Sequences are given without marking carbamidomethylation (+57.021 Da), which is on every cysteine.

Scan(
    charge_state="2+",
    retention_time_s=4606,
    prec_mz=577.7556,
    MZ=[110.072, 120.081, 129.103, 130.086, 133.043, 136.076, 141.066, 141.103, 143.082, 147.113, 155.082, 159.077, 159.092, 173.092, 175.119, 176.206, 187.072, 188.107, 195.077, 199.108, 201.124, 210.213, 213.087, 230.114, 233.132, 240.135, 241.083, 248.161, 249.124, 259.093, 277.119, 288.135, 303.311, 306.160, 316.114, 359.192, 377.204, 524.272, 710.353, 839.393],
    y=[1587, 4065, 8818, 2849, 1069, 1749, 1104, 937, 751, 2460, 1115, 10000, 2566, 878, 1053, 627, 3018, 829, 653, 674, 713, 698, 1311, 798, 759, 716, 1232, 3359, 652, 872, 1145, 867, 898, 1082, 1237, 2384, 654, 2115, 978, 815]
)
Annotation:
- 159.077: a2
- 129.103: y1-H2O
- 120.081: immonium F
- 248.161: y2
- 187.072: b2
- 130.086: y1-NH3
- 159.092: immonium W
- 147.113: y1
- 359.192: y3-H2O
- 524.272: y4
- 316.114: b3
- 241.083: internal EE-H2O
- 277.119: internal FQ[+0.9840]
- 710.353: y5
- 259.093: internal EE
- 839.393: y6
- 377.204: y3
- 249.124: internal FQ[+0.9840]-CO
Putative peptide: DAEEWFQ[+0.9840]TK - 99%
Formula: C52H71N11O19
Backbone bonds with an ion: 7 of 8
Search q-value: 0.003
Protein match: Keratin, type I cytoskeletal 13 (Krt13, P08730)
Position in protein: 283-291
Neutral mass: 1153.497 Da
Residues whose order the peaks leave open: D1-A2

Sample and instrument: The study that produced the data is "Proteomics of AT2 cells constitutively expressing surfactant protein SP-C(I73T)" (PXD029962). The sample is from Mus musculus. Sample conditions: strain: C57BL/6J; material: isolated lung alveolar type 2 cells; genotype: Sftpc I73T knock-in with Emc3 deletion in AT2 cells (I73T/CreERT;Emc3 flox/flox). enzyme=trypsin. Fragmentation: HCD; instrument: Q Exactive HF.